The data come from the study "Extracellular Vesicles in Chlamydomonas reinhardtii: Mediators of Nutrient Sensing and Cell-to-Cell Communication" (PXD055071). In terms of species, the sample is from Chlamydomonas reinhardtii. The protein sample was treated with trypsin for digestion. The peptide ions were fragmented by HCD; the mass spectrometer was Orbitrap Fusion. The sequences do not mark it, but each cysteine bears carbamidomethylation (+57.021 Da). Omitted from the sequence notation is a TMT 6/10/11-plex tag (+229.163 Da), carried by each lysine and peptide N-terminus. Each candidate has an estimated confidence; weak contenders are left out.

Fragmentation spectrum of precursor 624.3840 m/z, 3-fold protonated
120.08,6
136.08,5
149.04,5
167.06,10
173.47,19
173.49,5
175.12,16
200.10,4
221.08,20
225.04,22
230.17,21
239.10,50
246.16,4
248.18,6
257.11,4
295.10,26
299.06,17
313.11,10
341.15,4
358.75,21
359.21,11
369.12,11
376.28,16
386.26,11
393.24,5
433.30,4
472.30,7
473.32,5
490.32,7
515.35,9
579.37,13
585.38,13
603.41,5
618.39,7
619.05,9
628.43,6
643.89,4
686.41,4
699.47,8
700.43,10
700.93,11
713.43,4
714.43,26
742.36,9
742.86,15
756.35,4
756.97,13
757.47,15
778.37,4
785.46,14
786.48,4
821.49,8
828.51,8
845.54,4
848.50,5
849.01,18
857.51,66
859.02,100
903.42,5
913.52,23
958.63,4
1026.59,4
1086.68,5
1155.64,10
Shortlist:
1. ELLEAQLEALKR | 99%
Modified residues: only the fixed ones | Chemical formula: C78[13C]8H149N19[15N]2O24 | Calculated monoisotopic mass: 1870.1293 Da | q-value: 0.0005 | Source protein: Protein kinase domain-containing protein (CHLRE_03g154250v5, A0A2K3DVW7)
Peak assignments: 175.12 -> y1, 358.75 -> y4^2, 845.54 -> y5, 958.63 -> y6, 1086.68 -> y7, 579.37 -> y8^2, 643.89 -> y9^2, 700.43 -> y10^2, 756.97 -> y11^2, 359.21 -> b1, 472.30 -> b2, 585.38 -> b3, 714.43 -> b4, 785.46 -> b5, 913.52 -> b6, 1026.59 -> b7, 1155.64 -> b8, 849.01 -> b11^2, 515.35 -> y2-NH3, 628.43 -> y3-NH3, 699.47 -> y4-NH3, 828.51 -> y5-NH3, 757.47 -> a5, 618.39 -> p-H2O^3, 230.17 -> intact tag